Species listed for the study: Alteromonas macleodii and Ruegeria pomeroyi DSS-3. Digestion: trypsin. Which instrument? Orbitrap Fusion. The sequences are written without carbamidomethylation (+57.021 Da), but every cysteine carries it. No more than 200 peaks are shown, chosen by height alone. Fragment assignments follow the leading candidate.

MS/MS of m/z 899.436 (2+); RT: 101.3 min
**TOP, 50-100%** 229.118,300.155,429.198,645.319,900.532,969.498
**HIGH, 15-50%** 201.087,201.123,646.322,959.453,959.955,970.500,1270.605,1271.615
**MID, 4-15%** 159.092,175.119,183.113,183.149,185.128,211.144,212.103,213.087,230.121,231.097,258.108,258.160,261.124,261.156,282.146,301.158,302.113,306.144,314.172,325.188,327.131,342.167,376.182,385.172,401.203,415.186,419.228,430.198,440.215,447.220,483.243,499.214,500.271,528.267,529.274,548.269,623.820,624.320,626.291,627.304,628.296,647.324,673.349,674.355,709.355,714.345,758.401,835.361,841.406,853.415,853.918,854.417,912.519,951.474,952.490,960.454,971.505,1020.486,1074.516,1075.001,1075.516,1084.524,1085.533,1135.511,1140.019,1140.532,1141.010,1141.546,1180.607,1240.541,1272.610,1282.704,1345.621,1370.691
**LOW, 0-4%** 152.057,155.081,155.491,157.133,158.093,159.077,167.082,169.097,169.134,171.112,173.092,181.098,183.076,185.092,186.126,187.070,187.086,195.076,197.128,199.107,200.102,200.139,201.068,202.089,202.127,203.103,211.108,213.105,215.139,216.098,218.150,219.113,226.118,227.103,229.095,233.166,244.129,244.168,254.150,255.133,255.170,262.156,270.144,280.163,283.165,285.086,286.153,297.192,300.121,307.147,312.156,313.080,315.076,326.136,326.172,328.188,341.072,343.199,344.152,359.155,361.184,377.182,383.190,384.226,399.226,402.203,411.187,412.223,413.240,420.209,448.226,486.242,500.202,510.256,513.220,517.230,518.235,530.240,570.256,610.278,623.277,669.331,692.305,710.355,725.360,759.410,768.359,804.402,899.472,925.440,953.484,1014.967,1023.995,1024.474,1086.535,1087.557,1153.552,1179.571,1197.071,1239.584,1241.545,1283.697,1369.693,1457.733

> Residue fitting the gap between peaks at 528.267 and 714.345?
A residue mass of 186.079, that of tryptophan (W), matches the observed gap of 186.078.

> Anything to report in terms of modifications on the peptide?
No, nothing to report.

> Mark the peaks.
* 261.156 = y2
* 376.182 = y3
* 447.220 = y4
* 548.269 = y5
* 645.319 = y6
* 758.401 = y7
* 969.498 = y9
* 1084.524 = y10
* 1270.605 = y11
* 229.118 = b2
* 300.155 = b3
* 429.198 = b4
* 528.267 = b5
* 714.345 = b6
* 1153.552 = b10
* 244.129 = y2-17
* 359.155 = y3-17
* 627.304 = y6-18
* 628.296 = y6-17
* 211.108 = b2-18
* 282.146 = b3-18
* 411.187 = b4-18
* 510.256 = b5-18
* 201.123 = a2
* 401.203 = a4
* 500.271 = a5
* 155.081 = internal TA-18
* 157.133 = internal LA-28
* 159.077 = internal AD-28
* 171.112 = internal PT-28
* 173.092 = internal TA
* 181.098 = internal PT-18
* 183.076 = internal AE-18
* 183.149 = internal IP-28
* 185.092 = internal DP-28
* 185.128 = internal LA
* 187.070 = internal AD
* 199.107 = internal PT
* 201.087 = internal AE
* 211.144 = internal IP
* 212.103 = internal PN
* 213.087 = internal DP
* 258.160 = internal VW-28
* 270.144 = internal PTA
* 286.153 = internal VW
* 302.113 = internal WD
* 314.172 = internal LAE
* 325.188 = internal PNI
* 327.131 = internal DPN
* 385.172 = internal PTAD
* 413.240 = internal LAEV
* 440.215 = internal DPNI
* 499.214 = internal PTADN
* 159.092 = W immonium
* 202.089 = internal AE isotope
* 202.127 = a2 isotope
* 213.105 = internal PN isotope
* 230.121 = b2 isotope
* 301.158 = b3 isotope
* 402.203 = a4 isotope
* 430.198 = b4 isotope
* 448.226 = y4 isotope
* 529.274 = b5 isotope
* 646.322 = y6 isotope
* 647.324 = y6 2nd isotope
* 759.410 = y7 isotope
* 970.500 = y9 isotope
* 971.505 = y9 2nd isotope
* 1085.533 = y10 isotope
* 1086.535 = y10 2nd isotope
* 1271.615 = y11 isotope
* 1272.610 = y11 2nd isotope

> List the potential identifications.
DLAEVWDPNIPTADNK (secure, 99%)

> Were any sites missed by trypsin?
None.

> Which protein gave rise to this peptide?
Glutathione-regulated potassium-efflux system protein (SPO1424, Q5LTJ0, Ruegeria pomeroyi), residues 581 to 596.

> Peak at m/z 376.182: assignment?
mz=376.182; ion=y3; description=the last 3 residues (DNK), charge 1+